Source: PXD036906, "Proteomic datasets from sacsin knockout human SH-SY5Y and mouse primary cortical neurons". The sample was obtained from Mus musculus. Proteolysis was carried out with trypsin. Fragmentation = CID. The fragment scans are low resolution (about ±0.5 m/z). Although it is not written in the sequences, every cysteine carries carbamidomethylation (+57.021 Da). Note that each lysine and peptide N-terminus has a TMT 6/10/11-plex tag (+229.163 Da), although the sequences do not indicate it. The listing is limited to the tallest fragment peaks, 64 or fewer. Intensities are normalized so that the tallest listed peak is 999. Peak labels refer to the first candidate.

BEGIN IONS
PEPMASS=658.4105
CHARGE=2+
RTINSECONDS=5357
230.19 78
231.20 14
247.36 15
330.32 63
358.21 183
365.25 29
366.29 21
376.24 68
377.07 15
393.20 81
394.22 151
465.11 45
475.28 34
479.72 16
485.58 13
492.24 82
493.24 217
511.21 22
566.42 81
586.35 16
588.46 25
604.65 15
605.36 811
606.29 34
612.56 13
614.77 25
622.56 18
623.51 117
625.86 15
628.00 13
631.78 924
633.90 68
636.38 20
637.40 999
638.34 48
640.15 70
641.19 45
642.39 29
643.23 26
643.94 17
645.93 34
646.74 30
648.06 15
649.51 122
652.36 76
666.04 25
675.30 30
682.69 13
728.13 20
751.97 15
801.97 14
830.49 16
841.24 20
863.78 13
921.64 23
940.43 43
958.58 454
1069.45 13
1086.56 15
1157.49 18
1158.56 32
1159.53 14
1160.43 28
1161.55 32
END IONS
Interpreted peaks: 376.24 (y1 +K) | 475.28 (y2 +V) | 588.46 (y3 +L) | 675.30 (y4 +S) | 958.58 (y6 +PW) | 358.21 (b1 +Q) | 940.43 (b6) | 623.51 (b3-H2O) | 330.32 (a1) | 649.51 (parent-H2O^2) | 377.07 (y1 iso1)
Candidate: QPWSLVK, probability 95%
Mass error: -0.1 ppm; Matched intensity: 20%; Bond coverage: 5 of 6; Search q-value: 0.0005; From protein: Protein Aster-A (Gramd1a, Q8VEF1); Location: 504-510; Measured neutral mass: 1314.806 Da